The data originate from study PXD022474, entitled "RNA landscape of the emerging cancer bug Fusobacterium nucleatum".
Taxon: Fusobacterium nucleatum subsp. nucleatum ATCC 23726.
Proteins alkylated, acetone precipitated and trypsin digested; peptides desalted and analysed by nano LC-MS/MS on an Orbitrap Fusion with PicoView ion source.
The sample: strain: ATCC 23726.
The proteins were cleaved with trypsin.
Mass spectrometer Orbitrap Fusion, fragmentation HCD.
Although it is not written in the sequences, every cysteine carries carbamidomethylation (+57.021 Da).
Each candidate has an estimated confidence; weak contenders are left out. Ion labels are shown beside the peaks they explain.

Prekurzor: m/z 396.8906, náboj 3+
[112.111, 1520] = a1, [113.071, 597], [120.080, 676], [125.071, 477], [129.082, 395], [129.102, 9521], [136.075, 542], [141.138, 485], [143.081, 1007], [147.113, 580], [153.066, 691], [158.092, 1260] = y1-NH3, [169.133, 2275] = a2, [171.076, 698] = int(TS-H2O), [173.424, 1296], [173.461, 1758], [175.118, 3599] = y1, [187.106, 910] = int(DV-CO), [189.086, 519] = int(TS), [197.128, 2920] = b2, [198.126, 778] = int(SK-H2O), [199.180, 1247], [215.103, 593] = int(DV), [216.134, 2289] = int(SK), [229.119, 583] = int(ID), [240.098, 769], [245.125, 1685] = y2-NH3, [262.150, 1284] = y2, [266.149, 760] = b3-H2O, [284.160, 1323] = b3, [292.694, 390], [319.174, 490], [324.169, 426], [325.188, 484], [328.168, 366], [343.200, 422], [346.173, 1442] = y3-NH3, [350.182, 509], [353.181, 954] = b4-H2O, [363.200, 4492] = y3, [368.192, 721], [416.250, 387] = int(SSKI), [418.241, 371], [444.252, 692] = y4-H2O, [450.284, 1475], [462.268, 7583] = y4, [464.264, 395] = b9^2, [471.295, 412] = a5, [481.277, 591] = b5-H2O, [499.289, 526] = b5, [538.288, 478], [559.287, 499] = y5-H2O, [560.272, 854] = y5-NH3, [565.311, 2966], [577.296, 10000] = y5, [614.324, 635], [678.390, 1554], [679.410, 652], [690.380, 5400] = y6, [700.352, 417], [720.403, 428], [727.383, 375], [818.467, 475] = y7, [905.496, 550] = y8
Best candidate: [+26.0157]-LGSSKIDVTSR - highly likely, 85%; alternatively another sequence or form - less likely, 15%
Modified residues: an acetaldehyde adduct on the N-terminus; Precursor mass error: -0.9 ppm; Intensity explained: 64%; Cleavages seen: 9 of 10; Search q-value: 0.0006; Protein match: Major outer membrane protein (HMPREF0397_1003, D5RCR8); Position in protein: 142-152; Organism: Fusobacterium nucleatum; Precursor neutral mass: 1187.650 Da